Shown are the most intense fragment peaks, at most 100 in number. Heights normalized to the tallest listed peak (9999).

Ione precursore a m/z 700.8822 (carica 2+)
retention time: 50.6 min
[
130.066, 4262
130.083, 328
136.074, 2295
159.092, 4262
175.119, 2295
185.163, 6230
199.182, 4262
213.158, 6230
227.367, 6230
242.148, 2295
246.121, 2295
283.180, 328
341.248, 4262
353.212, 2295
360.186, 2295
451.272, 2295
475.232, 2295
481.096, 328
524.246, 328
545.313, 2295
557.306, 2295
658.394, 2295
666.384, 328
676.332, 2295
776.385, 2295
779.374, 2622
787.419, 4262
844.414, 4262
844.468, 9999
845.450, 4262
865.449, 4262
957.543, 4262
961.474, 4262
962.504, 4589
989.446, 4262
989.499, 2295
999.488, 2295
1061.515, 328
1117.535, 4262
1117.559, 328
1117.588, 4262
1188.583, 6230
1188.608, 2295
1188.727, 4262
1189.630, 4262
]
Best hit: VIAC[Carbamidomethyl]IGELLQER (confidence 99%)
Precursor error: +0.4 ppm
Bond coverage: 8 of 11
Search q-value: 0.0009
Protein: Triosephosphate isomerase, chloroplastic (VitviT2T_003075, A0ABY9BKE8)
Residues: 192-203
Species: Vitis vinifera
Residues the ladder does not order: V1-I2, L9-E11
What each peak is: 175.119 y1, 185.163 a2, 213.158 b2, 545.313 y4, 557.306 b5, 658.394 y5, 787.419 y6, 844.468 y7, 957.543 y8, 1117.559 y9, 1188.608 y10

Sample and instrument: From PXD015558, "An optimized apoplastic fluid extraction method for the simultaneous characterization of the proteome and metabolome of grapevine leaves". The sample comes from Vitis vinifera. Sample details: material: leaf apoplastic fluid; extract: apoplastic proteins, methanol/ammonium acetate precipitated, in-gel trypsin digest. Protein digestion was performed with trypsin. Tandem mass spectra were obtained on TripleTOF 6600.